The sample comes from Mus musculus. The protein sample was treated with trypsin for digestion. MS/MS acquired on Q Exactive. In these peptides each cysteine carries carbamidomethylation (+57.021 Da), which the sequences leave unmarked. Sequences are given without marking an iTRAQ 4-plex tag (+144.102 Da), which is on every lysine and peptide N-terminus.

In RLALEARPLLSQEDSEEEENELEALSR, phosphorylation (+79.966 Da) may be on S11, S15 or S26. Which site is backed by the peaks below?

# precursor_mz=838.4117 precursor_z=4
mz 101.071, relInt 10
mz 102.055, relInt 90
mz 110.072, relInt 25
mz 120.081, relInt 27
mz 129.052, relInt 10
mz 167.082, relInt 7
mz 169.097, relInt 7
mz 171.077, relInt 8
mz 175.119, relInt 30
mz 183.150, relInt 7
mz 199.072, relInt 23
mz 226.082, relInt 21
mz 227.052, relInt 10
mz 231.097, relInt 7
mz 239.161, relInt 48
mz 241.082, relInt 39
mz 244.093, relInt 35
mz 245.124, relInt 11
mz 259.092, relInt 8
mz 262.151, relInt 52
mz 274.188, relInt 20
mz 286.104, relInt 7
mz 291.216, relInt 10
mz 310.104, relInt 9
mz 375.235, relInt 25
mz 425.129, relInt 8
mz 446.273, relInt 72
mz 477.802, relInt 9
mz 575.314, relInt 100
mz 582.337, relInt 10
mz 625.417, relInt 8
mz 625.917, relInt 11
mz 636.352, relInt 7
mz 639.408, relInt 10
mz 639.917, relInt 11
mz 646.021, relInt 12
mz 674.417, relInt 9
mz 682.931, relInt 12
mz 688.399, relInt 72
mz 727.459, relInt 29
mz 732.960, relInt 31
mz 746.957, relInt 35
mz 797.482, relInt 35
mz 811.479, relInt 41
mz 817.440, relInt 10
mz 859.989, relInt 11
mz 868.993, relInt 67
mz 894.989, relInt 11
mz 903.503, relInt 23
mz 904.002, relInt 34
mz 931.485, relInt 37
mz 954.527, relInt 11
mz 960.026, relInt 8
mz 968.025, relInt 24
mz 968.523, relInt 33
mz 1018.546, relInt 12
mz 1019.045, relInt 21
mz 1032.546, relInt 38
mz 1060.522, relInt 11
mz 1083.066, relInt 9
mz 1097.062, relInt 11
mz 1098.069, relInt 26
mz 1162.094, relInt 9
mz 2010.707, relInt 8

Modification site S15, peptide RLALEARPLLSQEDS(ph)EEEENELEALSR. The fragment evidence, b12^2 at 746.957, b13^2 at 811.479 and b14^2 at 868.993, agrees with S15 but not with S11. With the modification on S15 there is a fit to y4 at 446.273, y5 at 575.314 and y6 at 688.399; with it on S26 there is not.

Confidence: firm
Peak annotations: y1 +R = 175.119; y2 +S = 262.151; y3 +L = 375.235; y4 +A = 446.273; y5 +E = 575.314; y6 +L = 688.399; y7 +E = 817.440; y8 +N = 931.485; y9 +E = 1060.522; b5 = 727.459; b7^2 +AR = 477.802; b10^2 +PLL = 639.408; b11^2 +S = 682.931; b12^2 +Q = 746.957; b13^2 +E = 811.479; b14^2 +D = 868.993; y2-NH3 = 245.124; b11-NH3^2 = 674.417; b14-H2O^2 = 859.989; b15-H3PO4^2 = 903.503; b16-H3PO4^2 = 968.025; b17-H3PO4^2 = 1032.546; b18-H3PO4^2 = 1097.062; internal EN-H2O = 226.082; internal EE-CO = 231.097; internal EE-H2O = 241.082; internal EN = 244.093; internal EE = 259.092; imm(Q) = 101.071; imm(E) = 102.055; b15-H3PO4^2 M+1 = 904.002; b16-H3PO4^2 M+1 = 968.523